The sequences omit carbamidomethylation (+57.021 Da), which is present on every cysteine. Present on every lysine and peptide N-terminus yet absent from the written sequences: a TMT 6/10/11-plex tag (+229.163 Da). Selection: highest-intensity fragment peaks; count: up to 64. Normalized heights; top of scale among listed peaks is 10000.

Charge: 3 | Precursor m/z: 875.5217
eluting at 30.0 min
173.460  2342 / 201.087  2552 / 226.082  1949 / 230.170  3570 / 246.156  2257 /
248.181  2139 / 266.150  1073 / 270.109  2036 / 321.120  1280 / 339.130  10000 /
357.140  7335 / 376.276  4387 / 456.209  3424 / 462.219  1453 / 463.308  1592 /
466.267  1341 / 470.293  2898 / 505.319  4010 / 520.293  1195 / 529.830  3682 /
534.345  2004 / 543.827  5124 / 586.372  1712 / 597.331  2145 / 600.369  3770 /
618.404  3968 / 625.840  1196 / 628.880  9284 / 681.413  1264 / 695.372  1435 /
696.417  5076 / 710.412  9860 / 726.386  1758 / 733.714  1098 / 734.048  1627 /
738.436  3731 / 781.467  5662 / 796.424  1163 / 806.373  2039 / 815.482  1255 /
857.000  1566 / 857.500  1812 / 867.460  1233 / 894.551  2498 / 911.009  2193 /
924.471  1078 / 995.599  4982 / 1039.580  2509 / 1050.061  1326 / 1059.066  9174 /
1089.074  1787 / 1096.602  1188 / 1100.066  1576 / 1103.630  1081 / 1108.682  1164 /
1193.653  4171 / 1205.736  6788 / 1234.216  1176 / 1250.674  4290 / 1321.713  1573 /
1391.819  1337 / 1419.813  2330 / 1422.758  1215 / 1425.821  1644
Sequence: KHSQFIGYPITLYLEK
Probability correct: 60%
Other possibilities: KHSQFLGYPITLYLEK [35%]
Measured neutral mass: 2623.543 Da
Assignments, assuming the first: 230.170 (cleaved tag) | 376.276 (y(1)) | 470.293 (b(4) 2+) | 505.319 (y(2)) | 543.827 (b(5) 2+) | 600.369 (b(6) 2+) | 618.404 (y(3)) | 628.880 (b(7) 2+) | 710.412 (b(8) 2+) | 781.467 (y(4)) | 815.482 (b(10) 2+) | 857.000 (b(11)-H2O 2+) | 857.500 (b(11)-H2O 2+ 13C) | 894.551 (y(5)) | 995.599 (y(6)) | 1108.682 (y(7)) | 1205.736 (y(8)) | 1391.819 (a(8)) | 1419.813 (b(8)) | 1425.821 (y(10))

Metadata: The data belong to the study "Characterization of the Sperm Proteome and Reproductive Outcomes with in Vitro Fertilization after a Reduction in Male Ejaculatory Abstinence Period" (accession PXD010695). The sample is from Homo sapiens. Recorded for this sample: material: sperm from semen; clinical group: normal. The proteins were cleaved with trypsin. The spectra come from Orbitrap Fusion, and fragmentation was by HCD.